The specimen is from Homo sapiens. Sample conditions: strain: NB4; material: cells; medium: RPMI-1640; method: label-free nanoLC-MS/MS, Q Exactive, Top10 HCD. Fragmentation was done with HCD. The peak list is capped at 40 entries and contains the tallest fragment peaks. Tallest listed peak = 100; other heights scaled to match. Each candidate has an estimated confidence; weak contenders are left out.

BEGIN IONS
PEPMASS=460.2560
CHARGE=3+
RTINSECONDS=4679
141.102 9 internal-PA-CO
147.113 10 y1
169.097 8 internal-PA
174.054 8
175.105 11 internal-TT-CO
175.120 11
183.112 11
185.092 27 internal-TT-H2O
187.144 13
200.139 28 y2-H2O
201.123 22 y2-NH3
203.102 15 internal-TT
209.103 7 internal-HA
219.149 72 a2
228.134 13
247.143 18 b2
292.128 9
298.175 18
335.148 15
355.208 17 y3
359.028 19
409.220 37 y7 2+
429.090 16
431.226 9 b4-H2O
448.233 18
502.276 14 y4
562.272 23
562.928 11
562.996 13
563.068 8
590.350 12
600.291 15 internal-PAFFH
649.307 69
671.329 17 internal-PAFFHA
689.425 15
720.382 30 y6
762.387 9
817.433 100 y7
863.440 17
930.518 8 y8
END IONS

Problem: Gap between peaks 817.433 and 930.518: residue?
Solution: Measured gap 113.085 versus residue mass 113.084: a match to leucine or isoleucine (L/I).

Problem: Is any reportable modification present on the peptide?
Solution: No, nothing to report.

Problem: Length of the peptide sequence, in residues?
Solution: Residues: 12.

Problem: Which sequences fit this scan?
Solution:
1) FVTTLPAFFHAK, firm